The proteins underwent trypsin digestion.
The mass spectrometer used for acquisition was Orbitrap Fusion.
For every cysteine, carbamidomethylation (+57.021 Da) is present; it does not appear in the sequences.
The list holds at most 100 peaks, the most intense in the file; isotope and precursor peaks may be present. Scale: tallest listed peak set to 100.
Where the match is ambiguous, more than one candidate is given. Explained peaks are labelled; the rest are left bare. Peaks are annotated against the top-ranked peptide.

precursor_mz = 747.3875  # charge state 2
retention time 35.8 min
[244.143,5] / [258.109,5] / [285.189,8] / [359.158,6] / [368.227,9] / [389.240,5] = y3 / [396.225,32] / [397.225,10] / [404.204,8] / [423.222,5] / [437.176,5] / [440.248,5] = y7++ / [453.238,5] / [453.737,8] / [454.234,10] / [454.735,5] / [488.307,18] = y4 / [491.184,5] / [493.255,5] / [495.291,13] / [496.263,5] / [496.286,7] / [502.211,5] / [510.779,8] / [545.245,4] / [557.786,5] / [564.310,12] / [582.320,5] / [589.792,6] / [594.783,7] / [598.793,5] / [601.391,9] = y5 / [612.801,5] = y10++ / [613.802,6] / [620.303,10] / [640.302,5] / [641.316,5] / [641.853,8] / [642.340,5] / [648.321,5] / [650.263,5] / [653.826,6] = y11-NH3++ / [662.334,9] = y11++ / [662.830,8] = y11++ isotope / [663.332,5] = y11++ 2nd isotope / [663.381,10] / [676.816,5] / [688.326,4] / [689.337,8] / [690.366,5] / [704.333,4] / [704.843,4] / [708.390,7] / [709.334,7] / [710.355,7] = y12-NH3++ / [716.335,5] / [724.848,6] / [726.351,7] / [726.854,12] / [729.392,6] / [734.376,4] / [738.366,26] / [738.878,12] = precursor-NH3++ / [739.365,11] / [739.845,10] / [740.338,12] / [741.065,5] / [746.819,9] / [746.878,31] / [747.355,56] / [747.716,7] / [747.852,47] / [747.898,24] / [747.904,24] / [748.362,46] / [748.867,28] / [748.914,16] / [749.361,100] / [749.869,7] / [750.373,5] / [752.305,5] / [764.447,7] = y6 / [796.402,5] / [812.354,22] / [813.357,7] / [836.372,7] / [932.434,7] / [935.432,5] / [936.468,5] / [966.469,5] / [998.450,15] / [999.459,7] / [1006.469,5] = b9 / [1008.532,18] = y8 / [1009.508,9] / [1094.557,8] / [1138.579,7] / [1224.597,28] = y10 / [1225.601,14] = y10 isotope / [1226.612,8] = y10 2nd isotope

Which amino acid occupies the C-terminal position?
K, that is, lysine.

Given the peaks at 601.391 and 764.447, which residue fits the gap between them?
The observed gap, 163.056, agrees with the residue mass of tyrosine (Y), 163.063.

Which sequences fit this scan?
GIVSEEDYLVLEK, probability 0.99

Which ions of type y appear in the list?
y3, y4, y5, y6, y7, y8, y10 and y11.